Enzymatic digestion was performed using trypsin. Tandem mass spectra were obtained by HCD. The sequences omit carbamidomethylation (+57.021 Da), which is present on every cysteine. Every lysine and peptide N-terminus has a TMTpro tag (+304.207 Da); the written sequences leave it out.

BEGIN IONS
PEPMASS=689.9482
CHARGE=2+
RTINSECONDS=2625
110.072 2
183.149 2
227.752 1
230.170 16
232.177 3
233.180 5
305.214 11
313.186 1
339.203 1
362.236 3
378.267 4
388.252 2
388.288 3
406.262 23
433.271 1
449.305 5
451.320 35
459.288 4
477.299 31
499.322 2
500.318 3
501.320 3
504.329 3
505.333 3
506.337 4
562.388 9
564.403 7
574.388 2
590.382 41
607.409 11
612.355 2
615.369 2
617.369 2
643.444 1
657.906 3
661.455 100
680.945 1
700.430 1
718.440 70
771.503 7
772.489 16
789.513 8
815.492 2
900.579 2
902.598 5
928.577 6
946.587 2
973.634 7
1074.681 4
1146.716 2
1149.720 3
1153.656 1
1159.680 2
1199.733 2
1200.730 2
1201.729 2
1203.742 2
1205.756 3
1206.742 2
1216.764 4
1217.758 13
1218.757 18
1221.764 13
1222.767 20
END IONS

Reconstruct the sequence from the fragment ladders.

From precursor m/z 689.9482 and charge 2+, the neutral mass comes to 1377.882 Da.

y series (read from the C-terminus; start 19.018, water plus a proton):
y1 451.320: +432.302 = K(+304.21)
y2 564.403: +113.083 = L/I
y3 661.455: +97.052 = P
y4 789.513: +128.058 = Q
y5 902.598: +113.085 = L/I
y6 973.634: +71.036 = A
End of the y ladder to MH+: 405.26 = T with the terminal +304.21

We read the b series from the N-terminus, starting from a proton (1.007):
b1 406.262: +405.255 = T with the terminal +304.21
b2 477.299: +71.037 = A
b3 590.382: +113.083 = L/I
b4 718.440: +128.058 = Q
b5 815.492: +97.052 = P
b6 928.577: +113.085 = L/I
From the final b ion to the full peptide (MH+, water subtracted): 432.30 = K(+304.21)

The matched sequence, TALQPLK, has a theoretical mass of 1377.884 Da. The steps do not tell L from I, so the letters chosen there are not shown by the ladders.

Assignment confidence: very strong, 99%
Fragment ions: y1 at 451.320, y2 at 564.403, y3 at 661.455, y4 at 789.513, y5 at 902.598, y6 at 973.634, b1 at 406.262, b2 at 477.299, b3 at 590.382, b4 at 718.440, b5 at 815.492, b6 at 928.577, y3-18 at 643.444, y4-18 at 771.503, y4-17 at 772.489, b2-18 at 459.288, b4-18 at 700.430, a1 at 378.267, a2 at 449.305, a3 at 562.388, a6 at 900.579, precursor-18(2+) at 680.945, internal-ALQ at 313.186, internal-LQP at 339.203, whole tag at 305.214